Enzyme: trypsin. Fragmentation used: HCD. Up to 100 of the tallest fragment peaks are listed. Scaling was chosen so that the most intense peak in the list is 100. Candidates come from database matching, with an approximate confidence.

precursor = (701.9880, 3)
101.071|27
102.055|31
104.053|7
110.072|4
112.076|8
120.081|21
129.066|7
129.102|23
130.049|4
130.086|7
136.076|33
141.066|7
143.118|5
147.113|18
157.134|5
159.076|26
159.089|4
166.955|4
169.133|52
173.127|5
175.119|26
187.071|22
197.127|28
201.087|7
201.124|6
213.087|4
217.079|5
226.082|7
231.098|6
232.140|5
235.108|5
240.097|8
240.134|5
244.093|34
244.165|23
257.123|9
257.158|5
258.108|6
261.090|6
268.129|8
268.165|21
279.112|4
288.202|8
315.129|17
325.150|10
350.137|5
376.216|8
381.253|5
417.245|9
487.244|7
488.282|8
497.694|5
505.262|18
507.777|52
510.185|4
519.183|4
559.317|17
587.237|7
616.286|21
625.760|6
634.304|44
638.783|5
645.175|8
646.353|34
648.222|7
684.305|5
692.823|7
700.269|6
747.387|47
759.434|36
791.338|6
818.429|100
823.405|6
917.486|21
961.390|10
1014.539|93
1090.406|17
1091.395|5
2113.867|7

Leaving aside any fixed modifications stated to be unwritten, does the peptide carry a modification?
None to report.

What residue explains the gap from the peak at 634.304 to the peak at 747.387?
The observed gap, 113.083, agrees with the residue mass of leucine or isoleucine (L/I), 113.084.

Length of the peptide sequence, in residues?
The peptide is 19 residues long.

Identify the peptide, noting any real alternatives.
GEQQGSMENEPVALEETQK
Chance of being right: 0.99
Runners-up: none

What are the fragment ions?
y1 (147.11) | y3 (376.22) | y4 (505.26) | y5 (634.30) | y6 (747.39) | y7 (818.43) | y8 (917.49) | y9 (1014.54) | y9²⁺ (507.78) | b2 (187.07) | b3 (315.13) | b6 (587.24) | b10 (1090.41) | y1-H2O (129.10) | y1-NH3 (130.09) | y2-H2O (257.16) | y4-H2O (487.24) | y5-H2O (616.29) | b7-H2O (700.27) | a2 (159.08) | int. PV-CO (169.13) | int. PV (197.13) | int. ET-H2O (213.09) | int. EN-H2O (226.08) | int. ET (231.10) | int. EQ-H2O (240.10) | int. EN (244.09) | int. QQ (257.12) | int. EQ (258.11) | int. ME (261.09) | int. PVA (268.17) | imm(Q) (101.07) | imm(E) (102.06) | imm(M) (104.05)

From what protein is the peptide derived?
Fatty acid 2-hydroxylase (FA2H, Q7L5A8), residues 87 to 105.

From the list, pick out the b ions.
b2, b3, b6 and b10.